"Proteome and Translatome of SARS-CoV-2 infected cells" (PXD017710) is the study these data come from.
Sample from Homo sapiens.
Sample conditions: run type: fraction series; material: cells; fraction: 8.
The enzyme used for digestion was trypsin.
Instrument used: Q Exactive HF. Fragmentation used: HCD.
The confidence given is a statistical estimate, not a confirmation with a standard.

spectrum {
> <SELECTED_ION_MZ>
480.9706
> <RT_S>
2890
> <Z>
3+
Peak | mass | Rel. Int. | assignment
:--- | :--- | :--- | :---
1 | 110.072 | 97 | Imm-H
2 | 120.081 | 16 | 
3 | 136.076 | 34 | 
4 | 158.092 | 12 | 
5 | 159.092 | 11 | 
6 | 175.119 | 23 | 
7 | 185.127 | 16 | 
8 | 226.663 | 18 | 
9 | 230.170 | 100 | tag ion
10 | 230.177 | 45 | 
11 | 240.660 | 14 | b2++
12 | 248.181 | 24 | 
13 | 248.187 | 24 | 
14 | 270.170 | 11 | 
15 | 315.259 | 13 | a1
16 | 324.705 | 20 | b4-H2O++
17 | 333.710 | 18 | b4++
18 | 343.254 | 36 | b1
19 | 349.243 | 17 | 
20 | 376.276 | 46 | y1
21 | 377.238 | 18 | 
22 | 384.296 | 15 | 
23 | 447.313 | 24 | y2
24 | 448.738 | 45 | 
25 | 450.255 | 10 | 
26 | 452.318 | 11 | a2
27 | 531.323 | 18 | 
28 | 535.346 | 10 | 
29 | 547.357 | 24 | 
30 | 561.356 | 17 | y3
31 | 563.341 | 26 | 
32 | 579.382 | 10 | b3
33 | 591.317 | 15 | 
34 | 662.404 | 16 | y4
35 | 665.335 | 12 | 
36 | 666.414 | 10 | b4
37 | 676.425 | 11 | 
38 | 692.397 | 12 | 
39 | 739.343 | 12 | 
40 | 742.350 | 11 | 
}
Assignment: (tmt)-LHVSITNAK(tmt) [99%]
Modified residues: a TMT 6/10/11-plex tag on the N-terminus and a TMT 6/10/11-plex tag on K9
Precursor error: +2.3 ppm
Bonds covered: 8 of 8
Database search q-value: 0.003
Protein match: Patatin-like phospholipase domain-containing protein 4 (PNPLA4, P41247)
Position in protein: 111-119
Observed mass: 1439.890 Da
Order not fixed by the main ion series: none